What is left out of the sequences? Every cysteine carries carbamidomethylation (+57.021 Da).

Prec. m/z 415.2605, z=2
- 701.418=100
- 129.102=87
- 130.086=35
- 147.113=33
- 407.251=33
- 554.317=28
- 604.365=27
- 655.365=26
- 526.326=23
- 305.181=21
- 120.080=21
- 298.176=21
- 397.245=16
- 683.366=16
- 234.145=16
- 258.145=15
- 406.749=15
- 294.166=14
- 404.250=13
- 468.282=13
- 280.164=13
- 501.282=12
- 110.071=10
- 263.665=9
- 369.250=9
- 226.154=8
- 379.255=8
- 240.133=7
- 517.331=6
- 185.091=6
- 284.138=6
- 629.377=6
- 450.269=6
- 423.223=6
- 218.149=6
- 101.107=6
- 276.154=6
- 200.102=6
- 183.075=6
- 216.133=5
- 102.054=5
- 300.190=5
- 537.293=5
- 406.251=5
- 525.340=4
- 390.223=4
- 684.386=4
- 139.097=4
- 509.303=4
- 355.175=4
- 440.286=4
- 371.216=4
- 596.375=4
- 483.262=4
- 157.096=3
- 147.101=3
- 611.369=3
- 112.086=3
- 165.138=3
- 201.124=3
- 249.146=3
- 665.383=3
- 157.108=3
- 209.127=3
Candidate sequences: {"KPSLVASK": "very high"}
Mods: none; Formula: C37H68N10O11; Monoisotopic mass: 828.5069 Da; Precursor mass error: -0.5 ppm; Intensity explained: 59%; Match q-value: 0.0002; Precursor neutral mass: 828.506 Da
Peak assignments: 101.107: a1; 129.102: y1-H2O; 130.086: y1-NH3; 147.113: y1; 209.127: b2-NH3; 216.133: y2-H2O; 226.154: b2; 234.145: y2; 240.133: internal-VAS-H2O; 258.145: internal-VAS; 280.164: internal-PSL-H2O; 298.176: internal-PSL; 300.190: internal-SLV; 305.181: y3; 397.245: internal-PSLV; 404.250: y4; 406.251: precursor-H2O++; 406.749: precursor-NH3++; 468.282: internal-PSLVA; 517.331: y5; 525.340: b5; 596.375: b6; 604.365: y6; 684.386: y7-NH3; 701.418: y7

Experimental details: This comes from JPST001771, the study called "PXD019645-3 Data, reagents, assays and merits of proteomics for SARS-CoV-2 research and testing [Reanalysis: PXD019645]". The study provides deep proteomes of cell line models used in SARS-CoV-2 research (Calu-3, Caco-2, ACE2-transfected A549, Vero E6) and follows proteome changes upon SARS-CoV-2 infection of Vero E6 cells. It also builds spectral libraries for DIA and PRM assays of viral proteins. Sample details: material: cells. Digestion of the proteins employed trypsin. The mass spectrometer was Orbitrap Fusion Lumos.